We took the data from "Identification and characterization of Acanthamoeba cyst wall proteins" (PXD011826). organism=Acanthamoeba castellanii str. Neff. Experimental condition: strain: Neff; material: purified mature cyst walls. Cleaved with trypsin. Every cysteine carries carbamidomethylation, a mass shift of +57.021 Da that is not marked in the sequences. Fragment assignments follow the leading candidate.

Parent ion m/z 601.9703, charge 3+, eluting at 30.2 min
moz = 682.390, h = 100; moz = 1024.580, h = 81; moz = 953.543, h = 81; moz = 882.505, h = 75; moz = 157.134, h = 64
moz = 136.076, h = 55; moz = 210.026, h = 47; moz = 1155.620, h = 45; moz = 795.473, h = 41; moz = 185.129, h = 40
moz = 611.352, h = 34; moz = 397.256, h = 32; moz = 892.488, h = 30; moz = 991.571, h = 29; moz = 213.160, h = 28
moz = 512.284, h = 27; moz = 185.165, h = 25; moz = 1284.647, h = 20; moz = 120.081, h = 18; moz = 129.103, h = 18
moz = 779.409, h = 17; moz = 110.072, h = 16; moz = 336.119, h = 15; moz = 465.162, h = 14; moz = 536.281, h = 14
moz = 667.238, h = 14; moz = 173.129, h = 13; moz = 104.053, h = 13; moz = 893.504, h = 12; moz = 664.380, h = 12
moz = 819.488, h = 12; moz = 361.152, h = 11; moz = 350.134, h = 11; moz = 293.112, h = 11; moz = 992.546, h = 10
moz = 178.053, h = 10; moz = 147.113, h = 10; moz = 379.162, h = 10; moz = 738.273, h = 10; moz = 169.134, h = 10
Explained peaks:
m/z 147.113: y1
m/z 397.256: y3
m/z 512.284: y4
m/z 611.352: y5
m/z 682.390: y6
m/z 795.473: y7
m/z 882.505: y8
m/z 953.543: y9
m/z 1024.580: y10
m/z 1155.620: y11
m/z 185.129: b2
m/z 129.103: y1-H2O
m/z 664.380: y6-H2O
m/z 157.134: a2
m/z 293.112: internal YE
m/z 336.119: internal DGY
m/z 350.134: internal GYE
m/z 361.152: internal MAAS
m/z 465.162: internal DGYE
m/z 104.053: immonium M
m/z 110.072: immonium H
m/z 136.076: immonium Y
Call: IADGYEMAASIAVDHLK
Certainty: high, 99%
Modified residues: none; Chemical formula: C79H126N20O26S; Calculated monoisotopic mass: 1802.8873 Da; Precursor error: +1.0 ppm; Bond coverage: 11 of 16; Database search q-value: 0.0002; Source protein: T-complex protein 1 subunit epsilon (ACA1_292900, L8HIH5); Location: 129-145; Species: Acanthamoeba castellanii; Measured neutral mass: 1802.889 Da; Order not shown by the fragments: I1-A2, D3-E6, H15-L16